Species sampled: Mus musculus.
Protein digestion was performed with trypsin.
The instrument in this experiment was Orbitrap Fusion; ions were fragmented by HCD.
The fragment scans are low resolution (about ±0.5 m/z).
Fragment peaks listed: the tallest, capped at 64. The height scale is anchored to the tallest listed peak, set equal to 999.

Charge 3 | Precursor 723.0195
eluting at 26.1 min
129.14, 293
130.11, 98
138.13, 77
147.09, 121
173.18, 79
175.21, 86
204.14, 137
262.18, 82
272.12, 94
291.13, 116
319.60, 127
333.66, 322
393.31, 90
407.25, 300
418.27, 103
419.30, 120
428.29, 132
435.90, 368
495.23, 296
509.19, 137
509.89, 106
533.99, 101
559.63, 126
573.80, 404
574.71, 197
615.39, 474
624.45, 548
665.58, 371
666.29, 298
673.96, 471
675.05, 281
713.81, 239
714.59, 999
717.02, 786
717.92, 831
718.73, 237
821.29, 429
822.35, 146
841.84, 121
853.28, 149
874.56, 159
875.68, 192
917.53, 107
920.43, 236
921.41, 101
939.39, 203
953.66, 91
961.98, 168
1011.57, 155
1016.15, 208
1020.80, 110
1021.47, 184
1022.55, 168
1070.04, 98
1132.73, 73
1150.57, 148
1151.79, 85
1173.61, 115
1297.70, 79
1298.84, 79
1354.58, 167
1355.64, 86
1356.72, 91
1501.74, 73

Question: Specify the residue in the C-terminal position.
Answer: Lysine, i.e. K.

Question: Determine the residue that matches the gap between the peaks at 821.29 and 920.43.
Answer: Spacing 99.14 -> valine (V), residue mass 99.07.

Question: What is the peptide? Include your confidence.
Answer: RAAETHFGFETVSEGEKGSK
Confidence: high

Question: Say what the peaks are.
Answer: 129.14 a1 or y1-H2O | 147.09 y1 | 291.13 y3 | 333.66 b6++ | 407.25 b7++ | 419.30 y4 | 428.29 b4 | 435.90 b8++ | 509.19 b9++ | 573.80 b10++ | 615.39 b11-H2O++ | 624.45 b11++ | 666.29 b6 | 673.96 b12++ | 717.02 prec-H2O+++ | 821.29 y8 | 822.35 y8 M+1 | 853.28 b8-NH3 | 920.43 y9 | 921.41 y9 M+1 | 939.39 b17++ | 1021.47 y10 | 1150.57 y11 | 1297.70 y12 | 1298.84 y12 M+1 | 1354.58 y13 | 1355.64 y13 M+1 | 1501.74 y14

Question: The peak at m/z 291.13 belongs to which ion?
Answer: Assignment for m/z 291.13: y3, i.e. the last 3 residues (GSK), charge 1+.

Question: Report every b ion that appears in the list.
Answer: b4, b6, b7, b8, b9, b10, b11, b12 and b17.

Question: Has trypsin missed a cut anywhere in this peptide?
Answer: missed=2; after R1 and K17.

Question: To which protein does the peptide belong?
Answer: 2-methoxy-6-polyprenyl-1,4-benzoquinol methylase, mitochondrial (Coq5, Q9CXI0), residues 48 to 67; the same sequence is also encoded elsewhere (other genes: 1).